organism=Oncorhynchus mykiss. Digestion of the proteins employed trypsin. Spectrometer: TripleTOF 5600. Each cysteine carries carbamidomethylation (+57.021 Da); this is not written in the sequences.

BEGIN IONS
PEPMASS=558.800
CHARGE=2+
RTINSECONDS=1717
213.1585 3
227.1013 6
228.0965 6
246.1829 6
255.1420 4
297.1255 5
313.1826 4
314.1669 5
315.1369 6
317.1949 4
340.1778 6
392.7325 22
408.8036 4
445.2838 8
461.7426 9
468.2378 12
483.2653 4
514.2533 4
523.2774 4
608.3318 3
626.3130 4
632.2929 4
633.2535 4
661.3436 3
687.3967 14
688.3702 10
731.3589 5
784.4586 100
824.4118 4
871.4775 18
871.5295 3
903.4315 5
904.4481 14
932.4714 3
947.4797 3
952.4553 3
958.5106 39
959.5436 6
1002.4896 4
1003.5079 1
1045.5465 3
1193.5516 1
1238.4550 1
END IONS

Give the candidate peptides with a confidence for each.
ASSSPELQAVK
P(correct): 99%

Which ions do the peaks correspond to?
227.1013 is internal-PE; 228.0965 is b3-18; 246.1829 is y2; 392.7325 is y7^2; 445.2838 is y4; 523.2774 is y10^2; 687.3967 is y6; 784.4586 is y7; 871.4775 is y8; 952.4553 is b10-18; 958.5106 is y9; 1045.5465 is y10

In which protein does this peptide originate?
Coatomer subunit epsilon (A0A8C7R449), residues 79 to 89; it is shared, with other genes numbering 1.

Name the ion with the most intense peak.
The ion y7 gives the peak at m/z 784.4586; it corresponds to the last 7 residues (PELQAVK), charge 1+.